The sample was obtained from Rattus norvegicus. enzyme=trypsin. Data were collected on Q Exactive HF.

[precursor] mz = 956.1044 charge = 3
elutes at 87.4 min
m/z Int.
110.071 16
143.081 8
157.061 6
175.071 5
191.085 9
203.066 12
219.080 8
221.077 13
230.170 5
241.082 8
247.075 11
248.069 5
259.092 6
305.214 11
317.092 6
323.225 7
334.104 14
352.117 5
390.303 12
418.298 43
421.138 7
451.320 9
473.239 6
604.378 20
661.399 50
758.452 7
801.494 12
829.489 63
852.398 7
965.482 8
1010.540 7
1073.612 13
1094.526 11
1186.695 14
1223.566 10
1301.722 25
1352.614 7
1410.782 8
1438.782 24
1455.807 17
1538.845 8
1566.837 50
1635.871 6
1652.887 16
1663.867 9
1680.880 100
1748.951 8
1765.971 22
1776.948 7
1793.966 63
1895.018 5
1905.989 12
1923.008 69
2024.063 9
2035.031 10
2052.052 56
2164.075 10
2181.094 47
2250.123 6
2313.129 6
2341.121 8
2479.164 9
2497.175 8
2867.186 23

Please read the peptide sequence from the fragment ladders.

From precursor m/z 956.1044 and charge 3+, the neutral mass comes to 2865.291 Da.

We read the b series from the N-terminus, starting from a proton (1.007):
b1 418.298: +417.291 = L/I with the terminal +304.21
b2 604.378: +186.080 = W
b3 661.399: +57.021 = G
b4 758.452: +97.053 = P
b5 829.489: +71.037 = A
b7 1073.612: +244.123 = a gap that may be F + P, or L/I + M (this step gives no order)
b8 1186.695: +113.083 = L/I
b9 1301.722: +115.027 = D
b10 1438.782: +137.060 = H
b11 1566.837: +128.055 = Q
b12 1680.880: +114.043 = N
b13 1793.966: +113.086 = L/I
b14 1923.008: +129.042 = E
b15 2052.052: +129.044 = E
b16 2181.094: +129.042 = E
b17 2341.121: +160.027 = C(+57.02)
From the final b ion to the full peptide (MH+, water subtracted): 507.17 = an unresolved gap

Putting the steps together: (tmtpro)-LWGPA{244.123}LDHQNLEEEC(cam){507.17}. This is not a full sequence. Any L could be I.

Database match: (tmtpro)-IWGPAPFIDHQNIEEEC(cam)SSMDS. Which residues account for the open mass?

- PF: calculated 244.121, observed 244.123
- SSMDS: calculated 507.164, observed 507.17
The peptide's calculated mass is 2865.291 Da.

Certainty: very strong, 99%
Fragment annotation: 110.071 -> immonium H; 157.061 -> int. SS-18; 175.071 -> int. SS; 191.085 -> int. SM-28; 203.066 -> y2-18; 219.080 -> int. SM; 221.077 -> y2; 241.082 -> int. EE-18; 247.075 -> int. MD; 248.069 -> int. C(cam)S; 259.092 -> int. EE; 305.214 -> tag ion; 334.104 -> y3-18; 352.117 -> y3; 390.303 -> a1; 418.298 -> b1; 421.138 -> y4-18; 473.239 -> int. PFID; 604.378 -> b2; 661.399 -> b3; 758.452 -> b4; 801.494 -> a5; 829.489 -> b5; 1073.612 -> b7; 1186.695 -> b8; 1301.722 -> b9; 1410.782 -> a10; 1438.782 -> b10; 1538.845 -> a11; 1566.837 -> b11; 1652.887 -> a12; 1663.867 -> b12-17; 1680.880 -> b12; 1765.971 -> a13; 1776.948 -> b13-17; 1793.966 -> b13; 1895.018 -> a14; 1905.989 -> b14-17; 1923.008 -> b14; 2024.063 -> a15; 2035.031 -> b15-17; 2052.052 -> b15; 2164.075 -> b16-17; 2181.094 -> b16; 2313.129 -> a17; 2341.121 -> b17; 2497.175 -> b19-18